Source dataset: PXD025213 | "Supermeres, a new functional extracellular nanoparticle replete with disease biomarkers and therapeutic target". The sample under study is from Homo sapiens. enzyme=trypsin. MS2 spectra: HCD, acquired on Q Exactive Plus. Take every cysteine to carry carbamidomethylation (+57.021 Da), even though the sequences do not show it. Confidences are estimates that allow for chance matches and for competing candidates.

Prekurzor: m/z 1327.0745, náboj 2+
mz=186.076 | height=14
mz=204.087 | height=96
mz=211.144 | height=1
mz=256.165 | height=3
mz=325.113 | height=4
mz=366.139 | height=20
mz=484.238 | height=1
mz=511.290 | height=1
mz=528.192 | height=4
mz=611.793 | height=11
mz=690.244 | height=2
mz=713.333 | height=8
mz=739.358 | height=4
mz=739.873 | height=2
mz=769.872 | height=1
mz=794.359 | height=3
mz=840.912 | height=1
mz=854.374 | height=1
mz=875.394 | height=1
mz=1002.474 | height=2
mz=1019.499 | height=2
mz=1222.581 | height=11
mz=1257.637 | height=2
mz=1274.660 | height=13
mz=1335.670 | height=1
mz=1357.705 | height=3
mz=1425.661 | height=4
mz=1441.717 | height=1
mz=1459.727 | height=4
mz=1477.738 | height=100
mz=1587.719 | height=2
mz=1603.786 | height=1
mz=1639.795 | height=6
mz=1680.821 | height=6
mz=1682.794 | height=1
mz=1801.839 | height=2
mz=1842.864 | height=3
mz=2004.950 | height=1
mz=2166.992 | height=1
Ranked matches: no confident match